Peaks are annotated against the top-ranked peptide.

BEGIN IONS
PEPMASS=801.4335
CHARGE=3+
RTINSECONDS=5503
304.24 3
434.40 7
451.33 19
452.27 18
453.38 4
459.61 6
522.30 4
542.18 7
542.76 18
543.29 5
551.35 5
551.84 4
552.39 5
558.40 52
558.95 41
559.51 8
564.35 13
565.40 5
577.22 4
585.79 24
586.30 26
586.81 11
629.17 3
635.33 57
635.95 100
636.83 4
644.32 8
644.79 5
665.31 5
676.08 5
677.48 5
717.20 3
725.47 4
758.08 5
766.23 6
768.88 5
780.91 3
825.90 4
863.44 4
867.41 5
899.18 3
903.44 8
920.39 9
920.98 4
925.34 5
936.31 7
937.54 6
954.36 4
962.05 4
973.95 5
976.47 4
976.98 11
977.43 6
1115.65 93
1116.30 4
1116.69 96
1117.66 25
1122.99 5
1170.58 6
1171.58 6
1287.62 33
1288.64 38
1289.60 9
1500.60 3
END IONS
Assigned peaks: y1 +K[+304.2071] = 451.33 | y2 +I = 564.35 | y3 +L = 677.48 | y5 +PE = 903.44 | y7 +PD = 1115.65 | y7(2+) = 558.40 | b2 +[+304.2071]-GC[+57.0215] = 522.30 | b4 +PF = 766.23 | b5 +T = 867.41 | b6 +S = 954.36 | b9 +FSV = 1287.62 | b9(2+) = 644.32 | b13(2+) = 863.44 | b14(2+) +L = 920.39 | b15(2+) +I = 976.98 | b8-H2O = 1170.58 | b8-H2O(2+) = 585.79 | b9-H2O(2+) = 635.33 | y2 M+1 = 565.40
Putative peptide: [+304.2071]-GC[+57.0215]PFTSFSVPDPELIK[+304.2071]
P(correct): 0.99
Molecular formula: C98[13C]14H174N20[15N]4O31S; Calculated monoisotopic mass: 2401.2849 Da; Error: -2.6 ppm; Matched intensity: 40%; Backbone bonds with an ion: 9 of 15; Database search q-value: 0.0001; Protein: Prostaglandin G/H synthase 2 (PTGS2, P35354); Taxon: Homo sapiens; Order not fixed by the main ion series: G1-C2, P3-F4, F7-V9, P10-D11, P12-E13

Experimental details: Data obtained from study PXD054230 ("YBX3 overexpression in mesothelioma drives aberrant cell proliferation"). The sample was obtained from Homo sapiens. Sample conditions: material: cultured cells; mixed conditions: mesothelioma patient-derived cell lines 7T, 8T, 13T and healthy primary control cells. Cleaved with trypsin. Fragmentation: CID; instrument: Orbitrap Fusion Lumos. Expect fragment mass errors of up to 0.5 m/z.